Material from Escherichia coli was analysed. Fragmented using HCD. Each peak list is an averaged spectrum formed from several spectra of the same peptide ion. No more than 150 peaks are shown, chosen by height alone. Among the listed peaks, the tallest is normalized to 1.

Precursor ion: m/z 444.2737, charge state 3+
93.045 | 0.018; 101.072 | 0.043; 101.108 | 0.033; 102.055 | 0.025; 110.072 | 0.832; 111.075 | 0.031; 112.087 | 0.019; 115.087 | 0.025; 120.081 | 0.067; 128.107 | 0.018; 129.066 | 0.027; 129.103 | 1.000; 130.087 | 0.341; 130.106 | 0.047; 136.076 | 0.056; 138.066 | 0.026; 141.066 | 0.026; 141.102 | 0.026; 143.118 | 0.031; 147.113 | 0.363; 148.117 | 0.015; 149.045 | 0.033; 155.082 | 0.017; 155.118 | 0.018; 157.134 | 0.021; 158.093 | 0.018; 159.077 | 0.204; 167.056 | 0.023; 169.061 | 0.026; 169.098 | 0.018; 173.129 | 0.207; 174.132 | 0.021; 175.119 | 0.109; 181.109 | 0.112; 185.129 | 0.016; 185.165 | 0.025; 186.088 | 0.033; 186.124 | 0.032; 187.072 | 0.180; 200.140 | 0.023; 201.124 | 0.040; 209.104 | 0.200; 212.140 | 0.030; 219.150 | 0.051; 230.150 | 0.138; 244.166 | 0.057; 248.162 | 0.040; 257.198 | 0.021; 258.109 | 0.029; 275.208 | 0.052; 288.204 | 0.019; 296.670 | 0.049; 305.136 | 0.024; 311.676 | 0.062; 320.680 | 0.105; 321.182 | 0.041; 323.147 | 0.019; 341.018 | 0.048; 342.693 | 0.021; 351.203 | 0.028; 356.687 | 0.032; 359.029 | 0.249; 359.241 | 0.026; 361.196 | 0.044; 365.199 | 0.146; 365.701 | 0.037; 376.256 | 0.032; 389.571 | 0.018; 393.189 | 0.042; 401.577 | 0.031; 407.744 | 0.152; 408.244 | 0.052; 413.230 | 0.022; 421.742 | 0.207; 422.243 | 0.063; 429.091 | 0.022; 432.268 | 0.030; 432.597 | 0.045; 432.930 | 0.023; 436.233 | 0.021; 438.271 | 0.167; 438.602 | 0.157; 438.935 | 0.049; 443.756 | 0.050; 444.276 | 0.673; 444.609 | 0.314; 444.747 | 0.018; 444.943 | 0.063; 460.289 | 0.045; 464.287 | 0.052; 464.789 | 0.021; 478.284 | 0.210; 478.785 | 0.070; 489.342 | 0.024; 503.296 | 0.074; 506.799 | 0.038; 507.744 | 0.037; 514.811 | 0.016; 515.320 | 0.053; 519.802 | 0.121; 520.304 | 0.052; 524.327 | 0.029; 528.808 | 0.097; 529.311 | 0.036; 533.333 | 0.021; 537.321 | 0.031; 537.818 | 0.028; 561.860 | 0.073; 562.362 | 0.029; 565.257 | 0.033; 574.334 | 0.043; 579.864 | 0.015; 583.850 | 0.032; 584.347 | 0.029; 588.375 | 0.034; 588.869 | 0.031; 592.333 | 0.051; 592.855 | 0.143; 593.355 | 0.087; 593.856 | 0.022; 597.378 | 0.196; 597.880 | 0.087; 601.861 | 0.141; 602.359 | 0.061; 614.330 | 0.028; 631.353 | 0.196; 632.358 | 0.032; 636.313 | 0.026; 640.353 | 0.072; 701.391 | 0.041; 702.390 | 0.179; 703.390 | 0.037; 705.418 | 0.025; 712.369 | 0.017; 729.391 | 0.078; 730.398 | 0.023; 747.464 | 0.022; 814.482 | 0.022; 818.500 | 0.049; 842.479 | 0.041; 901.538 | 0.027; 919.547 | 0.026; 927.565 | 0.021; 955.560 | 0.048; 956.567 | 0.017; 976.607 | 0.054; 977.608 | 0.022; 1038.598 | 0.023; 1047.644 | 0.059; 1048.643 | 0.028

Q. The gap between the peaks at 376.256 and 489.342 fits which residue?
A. The separation is 113.086, consistent with leucine or isoleucine (L/I) at residue mass 113.084.

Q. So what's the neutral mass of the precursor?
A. Subtract 1.00728 from the m/z and multiply the result by 3: 1329.799 Da.

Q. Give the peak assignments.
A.
* 147.113 = y1
* 275.208 = y2
* 376.256 = y3
* 489.342 = y4
* 561.860 = y9++
* 597.378 = y10++
* 209.104 = b2
* 323.147 = b3
* 436.233 = b4
* 592.333 = b5
* 296.670 = b5++
* 729.391 = b6
* 365.199 = b6++
* 842.479 = b7
* 421.742 = b7++
* 955.560 = b8
* 478.284 = b8++
* 528.808 = b9++
* 592.855 = b10++
* 129.103 = y1-H2O
* 130.087 = y1-NH3
* 257.198 = y2-H2O
* 588.375 = y10-H2O++
* 588.869 = y10-NH3++
* 305.136 = b3-H2O
* 712.369 = b6-NH3
* 356.687 = b6-NH3++
* 413.230 = b7-NH3++
* 1038.598 = b9-H2O
* 519.802 = b9-H2O++
* 583.850 = b10-H2O++
* 181.109 = a2
* 701.391 = a6
* 814.482 = a7
* 927.565 = a8
* 438.271 = p-H2O+++
* 444.276 = p+++
* 158.093 = internal AN-CO
* 186.088 = internal AN
* 212.140 = internal TK-H2O
* 230.150 = internal TK
* 101.108 = imm K
* 110.072 = imm H
* 112.087 = imm R-NH3
* 111.075 = imm H iso1
* 130.106 = y1-H2O iso1
* 148.117 = y1 iso1
* 365.701 = b6++ iso1
* 422.243 = b7++ iso1
* 438.602 = p-H2O+++ iso1
* 438.935 = p-H2O+++ iso2
* 444.609 = p+++ iso1
* 444.943 = p+++ iso2
* 478.785 = b8++ iso1
* 520.304 = b9-H2O++ iso1
* 529.311 = b9++ iso1
* 562.362 = y9++ iso1
* 584.347 = b10-H2O++ iso1
* 593.355 = b10++ iso1
* 593.856 = b10++ iso2
* 597.880 = y10++ iso1
* 730.398 = b6 iso1
* 956.567 = b8 iso1

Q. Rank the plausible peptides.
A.
- HANLRHILTKK [almost certain, 99%]

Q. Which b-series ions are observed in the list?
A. b2, b3, b4, b5, b6, b7, b8, b9 and b10.

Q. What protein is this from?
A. Large ribosomal subunit protein bL35 (rpmI, P0A7Q1), residues 26 to 36.

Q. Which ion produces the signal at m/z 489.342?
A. m/z 489.342 is y4: the last 4 residues (LTKK), charge 1+.

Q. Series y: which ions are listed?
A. y1, y2, y3, y4, y9 and y10.